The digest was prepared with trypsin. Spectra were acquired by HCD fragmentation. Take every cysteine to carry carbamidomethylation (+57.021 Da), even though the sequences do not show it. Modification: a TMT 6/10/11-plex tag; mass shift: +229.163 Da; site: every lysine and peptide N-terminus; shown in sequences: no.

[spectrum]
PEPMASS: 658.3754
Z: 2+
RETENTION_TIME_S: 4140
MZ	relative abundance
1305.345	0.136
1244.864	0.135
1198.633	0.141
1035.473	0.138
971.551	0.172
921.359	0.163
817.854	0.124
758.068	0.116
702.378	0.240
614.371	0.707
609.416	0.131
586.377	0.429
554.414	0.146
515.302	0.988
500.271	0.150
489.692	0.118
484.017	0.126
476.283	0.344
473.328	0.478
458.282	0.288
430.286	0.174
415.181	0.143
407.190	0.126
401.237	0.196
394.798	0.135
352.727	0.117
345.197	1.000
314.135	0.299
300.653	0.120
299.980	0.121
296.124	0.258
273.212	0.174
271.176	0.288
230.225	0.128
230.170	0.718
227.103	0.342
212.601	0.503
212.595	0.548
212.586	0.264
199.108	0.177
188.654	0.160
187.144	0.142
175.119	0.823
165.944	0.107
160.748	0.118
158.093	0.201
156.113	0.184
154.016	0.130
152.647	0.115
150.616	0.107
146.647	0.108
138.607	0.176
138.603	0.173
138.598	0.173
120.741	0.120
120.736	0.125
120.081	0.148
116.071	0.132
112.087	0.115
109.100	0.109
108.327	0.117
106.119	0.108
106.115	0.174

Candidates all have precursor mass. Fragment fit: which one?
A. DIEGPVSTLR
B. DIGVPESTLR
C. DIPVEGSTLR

The answer is B, DIGVPESTLR. The number of matched b and y ions is 5 for A, 8 for B and 5 for C.

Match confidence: confident
Peak identities: 175.12: y1, 476.28: y4, 702.38: y6, 971.55: y9, 345.20: b1, 458.28: b2, 515.30: b3, 614.37: b4, 158.09: y1-17, 271.18: y2-17, 430.29: a2, 586.38: a4, 296.12: internal-PES-18, 314.14: internal-PES, 415.18: internal-PEST, 112.09: imm(R-17), 230.17: intact tag